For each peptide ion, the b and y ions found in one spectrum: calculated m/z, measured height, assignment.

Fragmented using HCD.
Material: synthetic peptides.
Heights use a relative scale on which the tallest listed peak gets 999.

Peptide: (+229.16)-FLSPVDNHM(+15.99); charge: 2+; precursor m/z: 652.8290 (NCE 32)
    166.053  80 [y1]
    303.112  220 [y2]
    377.239  160 [b1]
    417.155  140 [y3]
    490.323  230 [b2]
    532.182  50 [y4]
    570.306  360 [b8 2+]
    577.355  539 [b3]
    674.407  20 [b4]
    728.303  60 [y6]
    773.476  260 [b5]
    815.335  40 [y7]
    888.503  869 [b6]
    928.419  30 [y8]
    1002.546  999 [b7]
    1139.605  40 [b8]

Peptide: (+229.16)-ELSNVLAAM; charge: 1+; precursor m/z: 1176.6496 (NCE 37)
    359.213  420 [b1]
    472.297  250 [b2]
    559.329  290 [b3]
    673.372  999 [b4]
    772.440  559 [b5]
    885.524  380 [b6]
    956.561  150 [b7]
    1027.599  40 [b8]

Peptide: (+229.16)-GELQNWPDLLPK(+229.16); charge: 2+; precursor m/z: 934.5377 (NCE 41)
    287.192  90 [b1]
    376.276  170 [y1]
    416.234  410 [b2]
    473.328  999 [y2]
    529.318  240 [b3]
    586.413  70 [y3]
    657.377  320 [b4]
    699.497  60 [y4]
    771.420  430 [b5]
    814.524  10 [y5]
    911.576  70 [y6]
    957.499  110 [b6]
    1169.579  100 [b8]
    1282.663  20 [b9]

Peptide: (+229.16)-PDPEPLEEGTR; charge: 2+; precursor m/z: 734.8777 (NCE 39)
    175.119  150 [y1]
    276.167  20 [y2]
    333.188  230 [y3]
    442.250  999 [b2]
    462.231  160 [y4]
    539.303  20 [b3]
    591.273  20 [y5]
    668.345  210 [b4]
    704.357  10 [y6]
    765.398  10 [b5]
    801.410  270 [y7]
    878.482  40 [b6]
    930.453  10 [y8]
    1007.525  40 [b7]
    1027.505  779 [y9]
    1136.567  20 [b8]
    1193.589  10 [b9]

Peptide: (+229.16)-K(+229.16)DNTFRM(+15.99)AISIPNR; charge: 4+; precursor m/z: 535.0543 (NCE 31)
    175.119  333 [y1]
    351.731  999 [b2 2+]
    386.215  333 [y3]
    407.577  333 [b6 3+]
    586.331  666 [y5]
    661.356  666 [y11 2+]

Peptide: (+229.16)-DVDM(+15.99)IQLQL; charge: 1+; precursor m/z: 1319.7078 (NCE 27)
    260.160  20 [y2]
    345.197  140 [b1]
    373.245  10 [y3]
    444.266  190 [b2]
    501.303  30 [y4]
    559.292  869 [b3]
    706.328  360 [b4]
    761.423  20 [y6]
    819.412  699 [b5]
    876.450  10 [y7]
    947.471  849 [b6]
    975.518  10 [y8]
    1060.555  999 [b7]
    1188.613  829 [b8]

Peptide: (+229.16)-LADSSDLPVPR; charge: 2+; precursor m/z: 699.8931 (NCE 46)
    175.119  340 [y1]
    272.172  510 [y2]
    343.254  351 [b1]
    371.240  42 [y3]
    414.291  170 [b2]
    468.293  255 [y4]
    529.318  457 [b3]
    581.377  797 [y5]
    616.350  106 [b4]
    696.404  21 [y6]
    703.382  85 [b5]
    783.436  11 [y7]
    818.409  999 [b6]
    870.468  117 [y8]
    931.493  106 [b7]
    985.495  21 [y9]
    1028.546  11 [b8]
    1056.532  21 [y10]

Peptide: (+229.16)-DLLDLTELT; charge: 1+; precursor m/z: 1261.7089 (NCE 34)
    345.197  320 [b1]
    458.281  320 [b2]
    571.365  240 [b3]
    686.392  999 [b4]
    799.476  230 [b5]
    900.524  150 [b6]
    1029.567  240 [b7]
    1142.651  90 [b8]

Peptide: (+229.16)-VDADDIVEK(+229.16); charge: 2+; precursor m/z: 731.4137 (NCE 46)
    329.239  230 [b1]
    376.276  280 [y1]
    444.266  559 [b2]
    505.318  150 [y2]
    515.303  80 [b3]
    604.387  100 [y3]
    630.330  270 [b4]
    717.471  40 [y4]
    745.357  999 [b5]
    832.498  20 [y5]
    858.441  90 [b6]
    957.509  20 [b7]
    1018.562  10 [y7]

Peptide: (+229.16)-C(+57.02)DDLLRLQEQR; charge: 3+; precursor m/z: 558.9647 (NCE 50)
    175.119  569 [y1]
    303.178  310 [y2]
    390.201  150 [b1]
    432.220  40 [y3]
    501.766  50 [b6 2+]
    505.228  310 [b2]
    528.320  40 [y8 2+]
    560.279  100 [y4]
    620.255  999 [b3]
    673.363  140 [y5]
    733.339  170 [b4]
    846.423  50 [b5]

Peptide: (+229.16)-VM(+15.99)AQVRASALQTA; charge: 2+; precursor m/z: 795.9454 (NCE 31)
    319.161  165 [y3]
    329.239  947 [b1]
    465.773  124 [b6 2+]
    476.274  144 [b2]
    501.292  31 [b7 2+]
    544.808  82 [b8 2+]
    547.311  51 [b3]
    580.326  196 [b9 2+]
    636.868  330 [b10 2+]
    675.370  124 [b4]
    700.898  999 [b11 2+]
    751.422  711 [b12 2+]
    774.438  463 [b5]
    817.453  124 [y8]
    916.521  93 [y9]
    930.539  31 [b6]
    1044.580  134 [y10]
    1115.617  227 [y11]
    1262.652  247 [y12]
    1272.730  72 [b10]
    1400.788  51 [b11]

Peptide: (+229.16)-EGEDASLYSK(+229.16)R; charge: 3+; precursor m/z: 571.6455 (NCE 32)
    175.119  130 [y1]
    266.692  10 [y2 2+]
    310.208  20 [y3 2+]
    359.213  60 [b1]
    391.740  20 [y4 2+]
    416.234  10 [b2]
    448.282  30 [y5 2+]
    491.798  20 [y6 2+]
    527.316  999 [y7 2+]
    545.277  50 [b3]
    584.830  90 [y8 2+]
    619.409  10 [y3]
    649.351  10 [y9 2+]
    660.304  519 [b4]
    677.862  170 [y10 2+]
    731.341  50 [b5]
    769.909  230 [b10 2+]
    782.472  30 [y4]
    818.373  160 [b6]
    895.556  10 [y5]
    931.457  110 [b7]
    1094.520  10 [b8]
    1181.552  10 [b9]

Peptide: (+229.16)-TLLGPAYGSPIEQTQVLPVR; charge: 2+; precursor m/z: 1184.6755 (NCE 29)
    175.119  120 [y1]
    331.218  330 [b1]
    371.240  270 [y3]
    444.302  729 [b2]
    484.324  170 [y4]
    557.386  999 [b3]
    583.393  60 [y5]
    614.407  629 [b4]
    711.460  70 [b5]
    782.497  240 [b6]
    812.499  60 [y7]
    877.975  60 [y16 2+]
    906.486  60 [y17 2+]
    940.557  140 [y8]
    945.561  290 [b7]
    1002.582  100 [b8]
    1069.600  70 [y9]
    1089.614  270 [b9]
    1279.737  320 [y11]
    1299.751  40 [b11]
    1366.769  70 [y12]
    1423.790  390 [y13]
    1428.794  80 [b12]
    1586.854  150 [y14]
    1754.944  350 [y16]
    1811.965  549 [y17]
    1885.027  50 [b16]
    1925.049  170 [y18]
    1998.111  80 [b17]

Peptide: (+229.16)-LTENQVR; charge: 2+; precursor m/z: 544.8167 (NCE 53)
    175.119  999 [y1]
    274.187  150 [y2]
    343.254  659 [b1]
    402.246  90 [y3]
    444.302  559 [b2]
    516.289  200 [y4]
    573.345  669 [b3]
    645.331  50 [y5]
    687.387  250 [b4]
    746.379  60 [y6]
    815.446  30 [b5]